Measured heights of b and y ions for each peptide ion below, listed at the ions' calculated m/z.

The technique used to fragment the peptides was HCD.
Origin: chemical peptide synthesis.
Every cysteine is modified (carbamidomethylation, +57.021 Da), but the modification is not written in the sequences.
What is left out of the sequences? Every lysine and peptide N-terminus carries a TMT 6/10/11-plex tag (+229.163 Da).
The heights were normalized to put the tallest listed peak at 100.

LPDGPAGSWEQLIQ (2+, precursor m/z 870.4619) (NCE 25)
147.076 -- 80 "y1"
260.160 -- 100 "y2"
343.254 -- 100 "b1"
373.245 -- 14 "y3"
501.303 -- 11 "y4"
555.334 -- 45 "b3"
612.355 -- 18 "b4"
630.346 -- 2 "y5"
709.408 -- 2 "b5"
780.445 -- 64 "b6"
816.425 -- 2 "y6"
837.467 -- 34 "b7"
924.499 -- 86 "b8"
1110.578 -- 48 "b9"
1239.621 -- 41 "b10"
1367.679 -- 41 "b11"
1397.670 -- 7 "y13"
1480.763 -- 36 "b12"
1593.847 -- 9 "b13"

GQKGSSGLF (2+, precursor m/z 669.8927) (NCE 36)
166.086 -- 5 "y1"
279.170 -- 3 "y2"
287.192 -- 8 "b1"
458.784 -- 17 "b5^2+"
502.300 -- 28 "b6^2+"
530.811 -- 100 "b7^2+"
587.353 -- 73 "b8^2+"
772.508 -- 2 "b3"
829.530 -- 2 "b4"
916.562 -- 5 "b5"
924.535 -- 9 "y7"
1003.594 -- 3 "b6"
1052.594 -- 4 "y8"
1060.615 -- 6 "b7"
1173.699 -- 1 "b8"

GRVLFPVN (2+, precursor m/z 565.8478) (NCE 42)
133.061 -- 12 "y1"
232.129 -- 6 "y2"
328.226 -- 26 "b4^2+"
329.182 -- 18 "y3"
401.760 -- 45 "b5^2+"
443.293 -- 11 "b2"
450.287 -- 100 "b6^2+"
499.821 -- 15 "b7^2+"
542.361 -- 10 "b3"
655.445 -- 20 "b4"
802.514 -- 32 "b5"

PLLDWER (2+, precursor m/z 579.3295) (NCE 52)
175.119 -- 100 "y1"
304.162 -- 10 "y2"
327.223 -- 4 "b1"
440.307 -- 39 "b2"
490.241 -- 44 "y3"
553.391 -- 11 "b3"
605.268 -- 3 "y4"
668.418 -- 32 "b4"
718.352 -- 2 "y5"
831.436 -- 1 "y6"

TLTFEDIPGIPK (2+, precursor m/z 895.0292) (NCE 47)
331.218 -- 80 "b1"
376.276 -- 30 "y1"
444.302 -- 37 "b2"
473.328 -- 100 "y2"
545.350 -- 28 "b3"
586.413 -- 1 "y3"
643.434 -- 1 "y4"
692.418 -- 8 "b4"
740.487 -- 7 "y5"
821.461 -- 8 "b5"
936.488 -- 41 "b6"
1049.572 -- 3 "b7"

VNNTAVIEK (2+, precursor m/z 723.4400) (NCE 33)
329.239 -- 97 "b1"
376.276 -- 100 "y1"
443.282 -- 36 "b2"
505.318 -- 69 "y2"
557.324 -- 34 "b3"
618.402 -- 72 "y3"
658.372 -- 41 "b4"
717.471 -- 51 "y4"
729.409 -- 80 "b5"
788.508 -- 55 "y5"
828.478 -- 87 "b6"
889.556 -- 31 "y6"
941.562 -- 45 "b7"
1003.599 -- 23 "y7"
1070.604 -- 49 "b8"
1117.641 -- 85 "y8"

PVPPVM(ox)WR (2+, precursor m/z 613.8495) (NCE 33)
175.119 -- 29 "y1"
426.291 -- 100 "b2"
719.465 -- 14 "b5"
801.408 -- 36 "y6"
866.501 -- 7 "b6"